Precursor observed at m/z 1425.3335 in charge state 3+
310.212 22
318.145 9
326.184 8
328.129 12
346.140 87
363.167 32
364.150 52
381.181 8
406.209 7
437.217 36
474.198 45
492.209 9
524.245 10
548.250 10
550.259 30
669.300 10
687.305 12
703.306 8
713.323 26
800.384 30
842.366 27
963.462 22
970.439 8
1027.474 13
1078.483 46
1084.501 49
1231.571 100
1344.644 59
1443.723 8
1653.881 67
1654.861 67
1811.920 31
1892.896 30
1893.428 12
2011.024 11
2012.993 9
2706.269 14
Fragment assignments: int. PLV = 310.212 | b3-18 = 346.140 | int. YQA = 363.167 | b3 = 364.150 | y4 = 406.209 | int. PGGPQ = 437.217 | b4-18 = 474.198 | b4 = 492.209 | int. PGGPQS = 524.245 | y6 = 550.259 | b7 = 703.306 | y7 = 713.323 | y8 = 842.366 | y10 = 1027.474 | y11 = 1084.501 | y12 = 1231.571 | y13 = 1344.644 | y14 = 1443.723 | y18 = 1811.920 | y20 = 2011.024
Candidates, best first:
1. DFTQPGGPQSYIYDASMNYQAQGTPLVIFGGKEYGSGSSR, probable, 90%
Modifications: none | Chemical formula: C189H277N49O63S | Calculated monoisotopic mass: 4272.9699 Da | Mass error: +2.1 ppm | Matched intensity: 64% | Cleavages seen: 14 of 39 | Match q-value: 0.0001 | Neutral mass: 4272.979 Da | Order taken from the database: D1-T3, P5-G7, P8-Q20, A21-Q22, G23-L26, G31-K32, G35-S36, G37-R40

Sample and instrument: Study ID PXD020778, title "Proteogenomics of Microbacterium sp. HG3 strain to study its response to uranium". Biological source: Microbacterium sp. The sample: strain: HG3. The digesting enzyme was trypsin. Instrument of acquisition: Q Exactive HF.